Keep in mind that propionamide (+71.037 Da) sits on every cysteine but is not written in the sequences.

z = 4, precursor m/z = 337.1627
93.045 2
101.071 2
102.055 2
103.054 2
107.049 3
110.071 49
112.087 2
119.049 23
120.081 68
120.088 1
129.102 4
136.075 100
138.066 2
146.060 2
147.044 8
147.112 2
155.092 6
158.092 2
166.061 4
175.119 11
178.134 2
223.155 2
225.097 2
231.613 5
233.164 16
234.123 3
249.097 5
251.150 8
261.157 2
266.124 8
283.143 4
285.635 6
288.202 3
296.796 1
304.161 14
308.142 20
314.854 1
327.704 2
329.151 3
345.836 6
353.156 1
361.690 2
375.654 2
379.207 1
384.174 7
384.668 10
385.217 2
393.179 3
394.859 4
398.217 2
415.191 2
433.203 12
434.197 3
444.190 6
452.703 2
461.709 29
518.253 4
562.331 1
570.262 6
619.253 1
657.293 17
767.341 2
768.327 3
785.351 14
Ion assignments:
175.12  y1
304.16  y2
433.20  y3
570.26  y4
285.64  y4(2+)
657.29  y5
329.15  y5(2+)
785.35  y6
393.18  y6(2+)
461.71  y7(2+)
308.14  y7(3+)
518.25  y8(2+)
345.84  y8(3+)
394.86  y9(3+)
158.09  y1-NH3
415.19  y3-H2O
767.34  y6-H2O
768.33  y6-NH3
384.17  y6-H2O(2+)
384.67  y6-NH3(2+)
452.70  y7-H2O(2+)
283.14  a2
223.16  int(LH-CO)
225.10  int(SH)
233.16  int(FL-CO)
251.15  int(LH)
261.16  int(FL)
266.12  int(HQ)
353.16  int(HQS)
379.21  int(LHQ)
398.22  int(FLH)
101.07  imm(Q)
102.06  imm(E)
110.07  imm(H)
112.09  imm(R-NH3)
120.08  imm(F)
136.08  imm(Y)
Possible identities: {"YFLHQSHEER": 0.99}
Elemental formula: C60H84N18O18
Calculated mass: 1344.6211 Da
Bonds covered: 9 of 9
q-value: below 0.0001
From protein: Ferritin heavy chain (FTH1, P02794)
Protein's organism: Homo sapiens
Neutral mass: 1344.622 Da

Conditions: This sample is of Homo sapiens origin. The sample: material: brain tissue, Brodmann area 39; extract: sarkosyl-insoluble fraction; clinical group: Pick's disease. Digest: trypsin. Precursors were fragmented using HCD; instrument: Q Exactive HF.